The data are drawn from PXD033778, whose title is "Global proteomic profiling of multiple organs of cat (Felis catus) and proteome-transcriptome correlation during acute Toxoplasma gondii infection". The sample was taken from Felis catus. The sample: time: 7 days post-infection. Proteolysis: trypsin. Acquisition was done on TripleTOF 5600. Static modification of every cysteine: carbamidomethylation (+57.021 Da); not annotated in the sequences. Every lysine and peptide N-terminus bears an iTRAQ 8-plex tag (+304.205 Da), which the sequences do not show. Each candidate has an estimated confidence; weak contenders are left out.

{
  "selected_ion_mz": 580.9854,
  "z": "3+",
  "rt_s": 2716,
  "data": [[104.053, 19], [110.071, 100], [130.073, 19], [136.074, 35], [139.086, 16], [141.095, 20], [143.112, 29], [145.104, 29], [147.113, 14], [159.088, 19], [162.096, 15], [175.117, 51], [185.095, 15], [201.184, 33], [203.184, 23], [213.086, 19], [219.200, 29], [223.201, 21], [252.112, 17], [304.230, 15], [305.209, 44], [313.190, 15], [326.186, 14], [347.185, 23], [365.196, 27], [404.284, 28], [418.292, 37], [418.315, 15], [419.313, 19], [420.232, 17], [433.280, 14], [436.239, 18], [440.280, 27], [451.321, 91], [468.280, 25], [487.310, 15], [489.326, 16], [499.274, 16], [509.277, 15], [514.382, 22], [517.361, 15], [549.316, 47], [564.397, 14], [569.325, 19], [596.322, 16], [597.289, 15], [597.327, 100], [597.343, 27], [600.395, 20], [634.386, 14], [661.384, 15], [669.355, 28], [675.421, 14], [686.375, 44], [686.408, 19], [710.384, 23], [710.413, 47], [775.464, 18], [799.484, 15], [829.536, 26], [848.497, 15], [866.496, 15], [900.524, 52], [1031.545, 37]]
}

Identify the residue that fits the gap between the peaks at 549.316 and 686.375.
Subtraction gives 137.059, which matches the residue mass of histidine (H) (137.059).

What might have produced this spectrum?
YEIMTIHNLFR
Match confidence: very high, 99%
Lower-ranked matches: nothing close

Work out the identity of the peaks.
175.117 y1 | 549.316 y4 | 686.375 y5 | 1031.545 y8 | 468.280 b1 | 597.327 b2 | 710.413 b3 | 710.384 b9²⁺ | 669.355 y5-NH3 | 440.280 a1 | 569.325 a2 | 365.196 internal IHN | 104.053 immonium M | 110.071 immonium H | 136.074 immonium Y